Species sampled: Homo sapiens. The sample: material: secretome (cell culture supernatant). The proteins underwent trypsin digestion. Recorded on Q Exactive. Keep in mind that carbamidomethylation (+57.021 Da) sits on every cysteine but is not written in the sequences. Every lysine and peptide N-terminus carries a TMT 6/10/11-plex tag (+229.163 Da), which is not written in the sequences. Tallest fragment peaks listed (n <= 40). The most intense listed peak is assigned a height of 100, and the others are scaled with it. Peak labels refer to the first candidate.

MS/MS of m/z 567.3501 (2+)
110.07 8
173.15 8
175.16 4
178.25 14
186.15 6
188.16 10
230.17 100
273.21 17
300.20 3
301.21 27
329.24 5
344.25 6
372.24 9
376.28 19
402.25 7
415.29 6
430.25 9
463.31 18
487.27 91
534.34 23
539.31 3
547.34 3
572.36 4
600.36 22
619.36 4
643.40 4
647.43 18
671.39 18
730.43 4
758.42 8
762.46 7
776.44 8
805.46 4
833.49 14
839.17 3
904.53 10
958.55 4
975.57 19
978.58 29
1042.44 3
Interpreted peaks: intact tag = 230.17; a1+ = 273.21; b1+ = 301.21; a2+ = 344.25; b2+ = 372.24; y1+ = 376.28; y2+ = 463.31; b3+ = 487.27; y3+ = 534.34; a4+ = 572.36; b4+ = 600.36; a5+ = 643.40; y4+ = 647.43; b5+ = 671.39; a6+ = 730.43; b6+ = 758.42; y5+ = 762.46; y6+ = 833.49
Best match: AADIASK
Posterior probability: 0.99
Mods: only the fixed ones | Calculated monoisotopic mass: 1132.6858 Da | Backbone bonds with an ion: 6 of 6 | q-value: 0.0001 | Protein: Probable bifunctional dTTP/UTP pyrophosphatase/methyltransferase protein (ASMTL, O95671) | Position in protein: 321-327